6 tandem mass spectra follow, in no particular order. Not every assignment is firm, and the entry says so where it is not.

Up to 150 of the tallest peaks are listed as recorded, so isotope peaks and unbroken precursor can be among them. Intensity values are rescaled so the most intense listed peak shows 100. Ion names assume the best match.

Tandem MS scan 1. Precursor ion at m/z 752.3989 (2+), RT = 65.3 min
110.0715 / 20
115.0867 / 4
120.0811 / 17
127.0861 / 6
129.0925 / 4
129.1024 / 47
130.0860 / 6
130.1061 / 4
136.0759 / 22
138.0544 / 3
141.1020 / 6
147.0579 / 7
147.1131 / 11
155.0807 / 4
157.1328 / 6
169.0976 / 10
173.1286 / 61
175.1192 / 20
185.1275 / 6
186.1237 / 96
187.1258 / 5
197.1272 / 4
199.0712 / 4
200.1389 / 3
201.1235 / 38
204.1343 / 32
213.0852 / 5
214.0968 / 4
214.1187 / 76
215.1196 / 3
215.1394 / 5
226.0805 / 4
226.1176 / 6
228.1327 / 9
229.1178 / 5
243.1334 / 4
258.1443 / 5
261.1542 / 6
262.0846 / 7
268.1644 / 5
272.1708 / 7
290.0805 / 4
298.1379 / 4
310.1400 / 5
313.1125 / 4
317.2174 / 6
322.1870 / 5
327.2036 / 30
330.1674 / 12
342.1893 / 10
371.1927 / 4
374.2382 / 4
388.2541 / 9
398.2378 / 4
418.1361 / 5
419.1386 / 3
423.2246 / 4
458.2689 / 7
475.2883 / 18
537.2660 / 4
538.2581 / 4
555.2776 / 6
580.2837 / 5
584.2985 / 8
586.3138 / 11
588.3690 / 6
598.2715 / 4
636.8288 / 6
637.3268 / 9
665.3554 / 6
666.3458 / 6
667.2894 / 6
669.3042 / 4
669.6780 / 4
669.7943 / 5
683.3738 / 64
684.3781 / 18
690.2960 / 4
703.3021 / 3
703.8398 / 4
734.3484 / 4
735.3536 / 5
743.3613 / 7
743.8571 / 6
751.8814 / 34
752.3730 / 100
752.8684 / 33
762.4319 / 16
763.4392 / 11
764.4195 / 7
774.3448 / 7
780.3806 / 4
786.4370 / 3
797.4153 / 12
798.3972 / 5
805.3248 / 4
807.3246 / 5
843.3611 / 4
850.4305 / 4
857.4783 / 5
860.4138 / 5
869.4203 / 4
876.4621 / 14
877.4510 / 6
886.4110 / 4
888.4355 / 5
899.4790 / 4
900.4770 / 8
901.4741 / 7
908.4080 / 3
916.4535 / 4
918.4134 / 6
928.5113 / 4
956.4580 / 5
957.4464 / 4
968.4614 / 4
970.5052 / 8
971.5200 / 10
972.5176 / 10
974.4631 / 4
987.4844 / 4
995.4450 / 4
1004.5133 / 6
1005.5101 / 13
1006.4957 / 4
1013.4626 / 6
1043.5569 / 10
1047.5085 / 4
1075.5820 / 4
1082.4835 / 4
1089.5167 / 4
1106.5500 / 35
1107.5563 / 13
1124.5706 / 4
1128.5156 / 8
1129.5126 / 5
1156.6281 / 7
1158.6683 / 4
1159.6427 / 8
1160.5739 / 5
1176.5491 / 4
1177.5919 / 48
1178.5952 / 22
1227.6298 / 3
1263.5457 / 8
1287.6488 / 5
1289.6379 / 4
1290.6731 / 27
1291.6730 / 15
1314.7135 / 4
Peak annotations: y1 +K 147.1131, y2 +G 204.1343, y3 +I 317.2174, y4 +A 388.2541, y5 +S 475.2883, y6 +I 588.3690, y8 +NC[+71.0371] 876.4621, y9 +E 1005.5101, y10 +T 1106.5500, y11 +A 1177.5919, y12 +I 1290.6731, b2 +NV 214.1187, b3 +I 327.2036, b4 +A 398.2378, y1-H2O 129.1024, y1-NH3 130.0860, y9-H2O 987.4844, y10-NH3 1089.5167, y11-NH3 1160.5739, y12-H2O(2+) 636.8288, y12-NH3(2+) 637.3268, a2 186.1237, ENC[+71.0371] internal 418.1361, y1-H2O iso1 130.1061, a2 iso1 187.1258, b2 iso1 215.1196, y10 iso1 1107.5563, y11 iso1 1178.5952, y12 iso1 1291.6730
Proposed peptide: NVIATENC[+71.0371]ISAIGK, more likely than not

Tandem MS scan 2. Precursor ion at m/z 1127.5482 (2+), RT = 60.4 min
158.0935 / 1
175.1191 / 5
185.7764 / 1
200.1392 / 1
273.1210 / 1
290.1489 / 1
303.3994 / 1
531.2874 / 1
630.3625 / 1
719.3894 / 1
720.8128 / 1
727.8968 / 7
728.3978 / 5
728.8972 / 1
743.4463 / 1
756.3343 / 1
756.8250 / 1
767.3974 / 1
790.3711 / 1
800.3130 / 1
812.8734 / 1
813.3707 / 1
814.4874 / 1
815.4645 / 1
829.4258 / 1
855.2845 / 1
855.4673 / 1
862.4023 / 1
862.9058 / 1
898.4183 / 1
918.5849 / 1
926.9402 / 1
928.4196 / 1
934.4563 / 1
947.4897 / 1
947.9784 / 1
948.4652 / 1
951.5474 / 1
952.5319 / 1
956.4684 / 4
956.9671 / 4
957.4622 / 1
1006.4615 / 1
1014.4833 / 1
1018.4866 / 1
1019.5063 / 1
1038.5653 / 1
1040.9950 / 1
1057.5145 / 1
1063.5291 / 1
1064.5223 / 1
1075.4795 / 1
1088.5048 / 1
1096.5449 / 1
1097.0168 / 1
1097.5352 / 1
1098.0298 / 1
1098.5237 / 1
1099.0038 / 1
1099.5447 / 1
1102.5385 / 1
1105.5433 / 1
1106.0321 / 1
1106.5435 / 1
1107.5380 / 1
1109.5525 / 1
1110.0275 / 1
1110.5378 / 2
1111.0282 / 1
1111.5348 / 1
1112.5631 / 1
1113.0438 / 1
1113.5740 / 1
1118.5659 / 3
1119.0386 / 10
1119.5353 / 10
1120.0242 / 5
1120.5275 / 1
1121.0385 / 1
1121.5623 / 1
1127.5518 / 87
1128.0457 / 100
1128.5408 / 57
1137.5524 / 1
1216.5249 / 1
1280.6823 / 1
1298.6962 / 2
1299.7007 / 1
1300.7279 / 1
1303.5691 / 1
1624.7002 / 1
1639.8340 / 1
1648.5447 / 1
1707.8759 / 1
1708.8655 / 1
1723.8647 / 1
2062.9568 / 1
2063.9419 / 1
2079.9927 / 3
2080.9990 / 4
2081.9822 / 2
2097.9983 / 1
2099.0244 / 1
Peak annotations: y1 +R 175.1191, y2 +D 290.1489, y5 +AGI 531.2874, y6 +V 630.3625, y7 +L 743.4463, y8 +A 814.4874, y9 +H 951.5474, y10 +S 1038.5653, y12 +PY 1298.6962, y13(2+) +R 727.8968, y18(2+) 956.4684, b8 800.3130, b11 +RPY 1216.5249, b12 +S 1303.5691, b13(2+) +H 720.8128, b14(2+) +A 756.3343, b15(2+) +L 812.8734, b16(2+) +V 862.4023, b20 2079.9927, y1-NH3 158.0935, y2-NH3 273.1210, y12-H2O 1280.6823, y13-NH3(2+) 719.3894, y15-NH3 1639.8340, y18-NH3(2+) 947.9784, b20-NH3 2062.9568, a2 200.1392, parent-H2O(2+) 1118.5659, parent-NH3(2+) 1119.0386, parent(2+) 1127.5518, y13(2+) iso1 728.3978, y13(2+) iso2 728.8972, b15(2+) iso1 813.3707, b16(2+) iso1 862.9058, y18(2+) iso1 956.9671, y18(2+) iso2 957.4622, parent-NH3(2+) iso1 1119.5353, parent(2+) iso1 1128.0457, parent(2+) iso2 1128.5408, y12 iso1 1299.7007, b20 iso1 2080.9990
Proposed peptide: NIDDGT[-18.0106]SDRPYSHALVAGIDR, about even; NIDD[-18.0106]GTSDRPYSHALVAGIDR, less likely; NIDDGTSD[-18.0106]RPYSHALVAGIDR, less likely
Protein's organism: Homo sapiens

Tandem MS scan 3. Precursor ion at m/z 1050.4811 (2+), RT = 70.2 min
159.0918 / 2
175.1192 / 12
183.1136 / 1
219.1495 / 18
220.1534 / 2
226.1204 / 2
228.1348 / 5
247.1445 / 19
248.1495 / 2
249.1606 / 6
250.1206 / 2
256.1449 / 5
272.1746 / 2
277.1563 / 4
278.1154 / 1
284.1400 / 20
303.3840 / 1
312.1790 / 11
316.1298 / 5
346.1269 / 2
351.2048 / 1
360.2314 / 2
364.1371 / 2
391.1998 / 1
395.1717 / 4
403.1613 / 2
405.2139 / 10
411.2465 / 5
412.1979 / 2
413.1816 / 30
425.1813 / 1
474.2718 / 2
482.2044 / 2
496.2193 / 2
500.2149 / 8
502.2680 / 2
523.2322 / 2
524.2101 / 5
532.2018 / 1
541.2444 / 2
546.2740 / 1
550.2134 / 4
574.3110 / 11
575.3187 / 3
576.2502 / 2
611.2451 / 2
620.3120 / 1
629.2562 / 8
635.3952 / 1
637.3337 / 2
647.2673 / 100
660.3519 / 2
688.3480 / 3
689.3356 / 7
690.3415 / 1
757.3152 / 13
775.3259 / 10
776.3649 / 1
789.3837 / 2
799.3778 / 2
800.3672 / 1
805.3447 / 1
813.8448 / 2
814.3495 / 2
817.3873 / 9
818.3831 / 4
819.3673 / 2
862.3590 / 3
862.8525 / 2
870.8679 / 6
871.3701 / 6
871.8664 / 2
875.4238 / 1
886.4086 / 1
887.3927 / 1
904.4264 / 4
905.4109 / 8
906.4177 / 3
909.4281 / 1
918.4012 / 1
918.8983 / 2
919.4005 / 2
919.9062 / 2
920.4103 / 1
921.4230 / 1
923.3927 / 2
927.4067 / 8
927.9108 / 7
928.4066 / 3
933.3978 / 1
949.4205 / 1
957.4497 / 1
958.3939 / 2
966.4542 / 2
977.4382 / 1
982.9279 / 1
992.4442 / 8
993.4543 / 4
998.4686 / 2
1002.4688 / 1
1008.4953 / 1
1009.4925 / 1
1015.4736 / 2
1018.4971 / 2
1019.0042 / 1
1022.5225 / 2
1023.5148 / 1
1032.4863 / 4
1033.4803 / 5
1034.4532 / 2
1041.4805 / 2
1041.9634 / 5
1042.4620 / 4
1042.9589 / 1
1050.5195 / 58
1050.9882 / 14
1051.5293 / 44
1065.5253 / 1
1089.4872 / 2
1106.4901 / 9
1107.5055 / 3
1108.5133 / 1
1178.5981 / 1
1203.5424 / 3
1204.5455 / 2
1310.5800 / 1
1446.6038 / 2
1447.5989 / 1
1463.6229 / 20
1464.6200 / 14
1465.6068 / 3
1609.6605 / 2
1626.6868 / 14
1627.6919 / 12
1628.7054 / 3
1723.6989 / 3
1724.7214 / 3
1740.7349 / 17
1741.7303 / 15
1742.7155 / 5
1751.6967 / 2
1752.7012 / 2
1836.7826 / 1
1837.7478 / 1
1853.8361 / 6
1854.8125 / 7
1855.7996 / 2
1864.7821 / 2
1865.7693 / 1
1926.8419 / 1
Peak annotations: y1 +R 175.1192, y2 +H 312.1790, y3 +V 411.2465, y4 +Y 574.3110, y5 +D 689.3356, y7 +SE 905.4109, y8 +S 992.4442, y9 +N 1106.4901, y10 +P 1203.5424, y12 +D[-18.0106]Y 1463.6229, y13 +Y 1626.6868, y13(2+) 813.8448, y14 +N 1740.7349, y14(2+) 870.8679, y15(2+) +I 927.4067, b2 +FV 247.1445, b3 +I 360.2314, b4 +N 474.2718, b5 +Y 637.3337, y6-H2O 800.3672, y12-NH3 1446.6038, y13-NH3 1609.6605, y14-NH3 1723.6989, y14-NH3(2+) 862.3590, y15-NH3 1836.7826, y15-H2O(2+) 918.4012, y15-NH3(2+) 918.8983, b5-NH3 620.3120, b8-NH3 977.4382, a2 219.1495, parent-H2O(2+) 1041.4805, parent-NH3(2+) 1041.9634, INY internal 391.1998, a2 iso1 220.1534, b2 iso1 248.1495, y4 iso1 575.3187, y5 iso1 690.3415, y13(2+) iso1 814.3495, y14(2+) iso1 871.3701, y14(2+) iso2 871.8664, y7 iso1 906.4177, y15-NH3(2+) iso1 919.4005, y15-NH3(2+) iso2 919.9062, y15-NH3(2+) iso3 920.4103, y15(2+) iso1 927.9108, y15(2+) iso2 928.4066, y8 iso1 993.4543, parent-NH3(2+) iso1 1042.4620, parent-NH3(2+) iso2 1042.9589, y10 iso1 1204.5455, y12-NH3 iso1 1447.5989, y12 iso1 1464.6200, y13 iso1 1627.6919, y13 iso2 1628.7054, y14 iso1 1741.7303
Proposed peptide: FVINYD[-18.0106]YPNSSEDYVHR, highly likely
Formula: C96H130N24O30 | Error: +4.4 ppm | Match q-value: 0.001 | Protein's organism: Homo sapiens

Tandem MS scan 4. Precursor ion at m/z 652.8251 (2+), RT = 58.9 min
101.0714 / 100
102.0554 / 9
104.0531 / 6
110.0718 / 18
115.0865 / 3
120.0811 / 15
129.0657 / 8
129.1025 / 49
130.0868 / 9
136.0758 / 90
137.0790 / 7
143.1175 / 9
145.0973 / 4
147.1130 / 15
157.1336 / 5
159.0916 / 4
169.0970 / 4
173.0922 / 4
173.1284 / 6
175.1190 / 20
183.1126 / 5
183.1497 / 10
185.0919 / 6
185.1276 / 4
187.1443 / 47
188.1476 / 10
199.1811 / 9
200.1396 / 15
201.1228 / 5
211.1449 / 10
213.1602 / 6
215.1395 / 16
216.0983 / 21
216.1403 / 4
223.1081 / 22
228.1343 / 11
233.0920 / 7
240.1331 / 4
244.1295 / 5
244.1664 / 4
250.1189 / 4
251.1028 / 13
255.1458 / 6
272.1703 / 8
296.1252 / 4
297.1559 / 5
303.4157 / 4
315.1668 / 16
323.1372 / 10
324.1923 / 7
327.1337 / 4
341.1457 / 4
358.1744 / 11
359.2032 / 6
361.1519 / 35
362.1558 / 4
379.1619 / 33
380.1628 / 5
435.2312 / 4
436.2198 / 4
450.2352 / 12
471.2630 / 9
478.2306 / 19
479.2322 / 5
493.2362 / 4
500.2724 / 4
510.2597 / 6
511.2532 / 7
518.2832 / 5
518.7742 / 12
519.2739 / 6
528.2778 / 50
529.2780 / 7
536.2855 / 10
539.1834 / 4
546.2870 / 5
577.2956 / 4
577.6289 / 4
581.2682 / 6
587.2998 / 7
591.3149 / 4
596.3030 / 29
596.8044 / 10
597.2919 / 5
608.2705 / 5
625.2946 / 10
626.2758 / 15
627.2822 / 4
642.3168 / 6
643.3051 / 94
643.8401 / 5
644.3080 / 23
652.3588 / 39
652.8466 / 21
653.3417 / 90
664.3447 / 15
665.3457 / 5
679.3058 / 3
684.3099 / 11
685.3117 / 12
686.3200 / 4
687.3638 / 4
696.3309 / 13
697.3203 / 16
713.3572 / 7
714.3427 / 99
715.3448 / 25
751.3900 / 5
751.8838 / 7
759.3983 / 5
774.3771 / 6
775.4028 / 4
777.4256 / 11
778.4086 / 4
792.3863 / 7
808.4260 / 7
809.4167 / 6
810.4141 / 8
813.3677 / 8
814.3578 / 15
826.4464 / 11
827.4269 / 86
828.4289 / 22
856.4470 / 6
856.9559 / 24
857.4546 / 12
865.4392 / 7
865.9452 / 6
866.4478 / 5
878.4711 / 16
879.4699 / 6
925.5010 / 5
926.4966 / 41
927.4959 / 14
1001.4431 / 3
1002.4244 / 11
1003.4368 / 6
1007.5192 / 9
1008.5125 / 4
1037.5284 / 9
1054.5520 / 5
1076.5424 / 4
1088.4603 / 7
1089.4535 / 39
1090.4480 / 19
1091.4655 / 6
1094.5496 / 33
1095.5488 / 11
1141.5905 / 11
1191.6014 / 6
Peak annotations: y1 +K 147.1130, y5 546.2870, y6 +N[-17.0265] 643.3051, y7 +A 714.3427, y8 +L 827.4269, y9 +V 926.4966, y10 +Q 1054.5520, y11 +S 1141.5905, b2 +YS 251.1028, b3 +Q 379.1619, b4 +V 478.2306, b5 +L 591.3149, y1-H2O 129.1025, y1-NH3 130.0868, y2-NH3 244.1295, y3-H2O 358.1744, y5-H2O 528.2778, y6-H2O 625.2946, y6-NH3 626.2758, y7-H2O 696.3309, y7-NH3 697.3203, y8-H2O 809.4167, y10-NH3 1037.5284, y10-H2O(2+) 518.7742, b2-H2O 233.0920, b3-H2O 361.1519, a2 223.1081, a4 450.2352, LA-CO internal 157.1336, LA internal 185.1276, QV-CO internal 200.1396, VL internal 213.1602, SQ internal 216.0983, QV internal 228.1343, SQV-H2O internal 297.1559, SQV internal 315.1668, imm. Q 101.0714, imm. Y 136.0758, imm. Y iso1 137.0790, b3-H2O iso1 362.1558, b3 iso1 380.1628, b4 iso1 479.2322, y10-H2O(2+) iso1 519.2739, y5-H2O iso1 529.2780, y6-NH3 iso1 627.2822, y6 iso1 644.3080, y7 iso1 715.3448, y8 iso1 828.4289, y9 iso1 927.4959
Proposed peptide: YSQVLAN[-17.0265]GLDNK, more likely than not

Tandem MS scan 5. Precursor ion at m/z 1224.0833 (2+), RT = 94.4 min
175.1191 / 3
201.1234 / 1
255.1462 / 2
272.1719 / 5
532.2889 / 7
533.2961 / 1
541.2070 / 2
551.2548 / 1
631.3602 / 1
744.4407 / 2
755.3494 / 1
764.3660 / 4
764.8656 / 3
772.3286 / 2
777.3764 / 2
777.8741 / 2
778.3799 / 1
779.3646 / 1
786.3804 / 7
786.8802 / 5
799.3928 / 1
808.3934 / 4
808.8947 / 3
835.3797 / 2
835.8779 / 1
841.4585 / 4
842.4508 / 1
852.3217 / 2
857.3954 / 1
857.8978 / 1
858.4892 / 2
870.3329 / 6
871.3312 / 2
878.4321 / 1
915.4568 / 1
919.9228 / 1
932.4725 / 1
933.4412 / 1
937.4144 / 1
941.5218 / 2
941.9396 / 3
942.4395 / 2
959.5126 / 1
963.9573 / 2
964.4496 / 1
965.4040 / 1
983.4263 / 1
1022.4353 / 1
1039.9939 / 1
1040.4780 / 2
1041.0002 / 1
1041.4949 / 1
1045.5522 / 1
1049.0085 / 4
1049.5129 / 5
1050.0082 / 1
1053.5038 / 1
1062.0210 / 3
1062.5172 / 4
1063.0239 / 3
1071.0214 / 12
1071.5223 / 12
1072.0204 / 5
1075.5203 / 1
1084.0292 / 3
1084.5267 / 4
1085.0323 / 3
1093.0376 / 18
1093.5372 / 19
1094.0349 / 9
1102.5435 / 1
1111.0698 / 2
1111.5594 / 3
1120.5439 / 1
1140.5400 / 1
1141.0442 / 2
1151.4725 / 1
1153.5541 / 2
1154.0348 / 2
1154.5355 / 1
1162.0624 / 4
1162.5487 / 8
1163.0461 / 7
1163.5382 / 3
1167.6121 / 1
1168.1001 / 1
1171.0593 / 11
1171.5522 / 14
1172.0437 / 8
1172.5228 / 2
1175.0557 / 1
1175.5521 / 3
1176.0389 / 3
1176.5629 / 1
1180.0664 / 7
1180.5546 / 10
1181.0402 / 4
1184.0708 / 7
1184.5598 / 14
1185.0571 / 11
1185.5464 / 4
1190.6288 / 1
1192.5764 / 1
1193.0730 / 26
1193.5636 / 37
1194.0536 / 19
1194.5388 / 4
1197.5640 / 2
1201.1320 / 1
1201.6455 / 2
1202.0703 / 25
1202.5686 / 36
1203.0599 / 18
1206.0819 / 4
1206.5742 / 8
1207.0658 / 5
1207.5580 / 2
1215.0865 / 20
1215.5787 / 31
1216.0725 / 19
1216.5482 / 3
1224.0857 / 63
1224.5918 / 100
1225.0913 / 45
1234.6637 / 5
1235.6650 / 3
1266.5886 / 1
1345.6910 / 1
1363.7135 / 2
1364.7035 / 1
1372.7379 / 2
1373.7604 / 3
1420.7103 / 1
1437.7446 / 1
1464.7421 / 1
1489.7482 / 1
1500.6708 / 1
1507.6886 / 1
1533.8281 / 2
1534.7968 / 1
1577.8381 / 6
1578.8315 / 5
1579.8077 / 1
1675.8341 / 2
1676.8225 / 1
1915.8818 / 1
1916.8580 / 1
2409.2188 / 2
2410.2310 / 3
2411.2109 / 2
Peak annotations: y1 +R 175.1191, y2 +P 272.1719, y4 +PY 532.2889, y5 +V 631.3602, y6 +L 744.4407, y7 +N 858.4892, y10 +FQT 1234.6637, y11 +E 1363.7135, y12 +T 1464.7421, y13 +L 1577.8381, y18(2+) 1045.5522, b8 870.3329, b9 +L 983.4263, b17 1915.8818, y2-NH3 255.1462, y7-NH3 841.4585, y8-H2O 941.5218, y11-H2O 1345.6910, y14-NH3 1675.8341, b8-H2O 852.3217, b9-H2O 965.4040, parent-H2O(2+) 1215.0865, parent(2+) 1224.0857, y4 iso1 533.2961, b8 iso1 871.3312, parent-H2O(2+) iso1 1215.5787, parent-H2O(2+) iso2 1216.0725, parent(2+) iso1 1224.5918, parent(2+) iso2 1225.0913, y10 iso1 1235.6650, y13 iso1 1578.8315
Proposed peptide: FDGALNVDLTEFQTNLVPYPR with a calcium ion in place of two protons (+37.947 Da); the site is not settled, highly likely

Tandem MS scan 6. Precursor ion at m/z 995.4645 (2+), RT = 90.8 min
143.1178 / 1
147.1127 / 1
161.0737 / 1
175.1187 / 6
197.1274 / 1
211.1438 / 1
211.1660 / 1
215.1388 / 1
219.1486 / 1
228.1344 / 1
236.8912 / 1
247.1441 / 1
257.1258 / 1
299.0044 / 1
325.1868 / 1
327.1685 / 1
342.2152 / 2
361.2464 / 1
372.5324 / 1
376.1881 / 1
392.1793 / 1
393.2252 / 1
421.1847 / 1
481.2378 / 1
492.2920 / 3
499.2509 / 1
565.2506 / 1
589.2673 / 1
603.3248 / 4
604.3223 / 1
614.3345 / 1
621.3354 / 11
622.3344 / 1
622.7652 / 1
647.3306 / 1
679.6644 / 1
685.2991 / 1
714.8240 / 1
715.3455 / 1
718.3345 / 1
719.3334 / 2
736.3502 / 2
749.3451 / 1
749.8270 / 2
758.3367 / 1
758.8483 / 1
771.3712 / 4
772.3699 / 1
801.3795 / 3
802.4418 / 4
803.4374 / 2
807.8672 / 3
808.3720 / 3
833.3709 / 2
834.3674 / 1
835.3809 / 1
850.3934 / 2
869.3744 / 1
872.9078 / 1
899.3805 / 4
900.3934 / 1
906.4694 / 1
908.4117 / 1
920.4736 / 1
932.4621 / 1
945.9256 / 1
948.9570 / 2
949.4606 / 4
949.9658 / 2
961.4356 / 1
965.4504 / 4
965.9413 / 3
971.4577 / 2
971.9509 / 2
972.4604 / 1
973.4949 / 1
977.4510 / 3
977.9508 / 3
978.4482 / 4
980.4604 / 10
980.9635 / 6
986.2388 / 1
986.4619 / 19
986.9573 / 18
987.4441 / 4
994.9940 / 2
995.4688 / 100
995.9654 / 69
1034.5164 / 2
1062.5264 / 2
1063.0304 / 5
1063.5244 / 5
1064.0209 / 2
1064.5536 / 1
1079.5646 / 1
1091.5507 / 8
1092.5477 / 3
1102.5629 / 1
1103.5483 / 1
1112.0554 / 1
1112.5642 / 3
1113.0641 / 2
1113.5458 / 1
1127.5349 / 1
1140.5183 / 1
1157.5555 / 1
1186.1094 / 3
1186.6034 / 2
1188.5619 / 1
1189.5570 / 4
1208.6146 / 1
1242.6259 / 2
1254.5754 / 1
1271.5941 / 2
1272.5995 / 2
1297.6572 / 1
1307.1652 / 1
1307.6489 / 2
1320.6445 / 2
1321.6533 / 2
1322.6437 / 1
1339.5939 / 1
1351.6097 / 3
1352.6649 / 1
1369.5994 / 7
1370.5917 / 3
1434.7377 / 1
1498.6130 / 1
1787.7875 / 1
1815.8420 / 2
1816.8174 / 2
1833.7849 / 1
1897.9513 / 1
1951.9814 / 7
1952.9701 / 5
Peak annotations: y1 +R 175.1187, y3 +AF 393.2252, y4 +V 492.2920, y5 +E 621.3354, y6 +D 736.3502, y7 +N 850.3934, y9 +LQ 1091.5507, y10(2+) +D[+37.9469] 622.7652, y12(2+) +LA 714.8240, y13(2+) +S 758.3367, y14(2+) +V 807.8672, y16(2+) +FE 945.9256, b2 +VF 247.1441, b3 +E 376.1881, b8 899.3805, b10 +LQ 1140.5183, b11 +N 1254.5754, b12 +D 1369.5994, b13 +E 1498.6130, b16 +VAF 1815.8420, y5-H2O 603.3248, y6-NH3 719.3334, y7-NH3 833.3709, y8-NH3 961.4356, y13-H2O(2+) 749.3451, y13-NH3(2+) 749.8270, b12-H2O 1351.6097, a2 219.1486, parent-H2O(2+) 986.4619, parent(2+) 995.4688, y5 iso1 622.3344, y14(2+) iso1 808.3720, y7-NH3 iso1 834.3674, parent-H2O(2+) iso1 986.9573, parent(2+) iso1 995.9654, y9 iso1 1092.5477, b12 iso1 1370.5917
Proposed peptide: VFEVSLADLQNDEVAFR plus a calcium ion in place of two protons (+37.947 Da), site not determined, highly likely
Protein's organism: Homo sapiens

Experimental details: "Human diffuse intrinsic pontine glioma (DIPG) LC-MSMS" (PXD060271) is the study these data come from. The biological material was derived from Homo sapiens. Proteins were proteolysed with trypsin. Tandem mass spectra were obtained on Q Exactive HF by means of HCD fragmentation.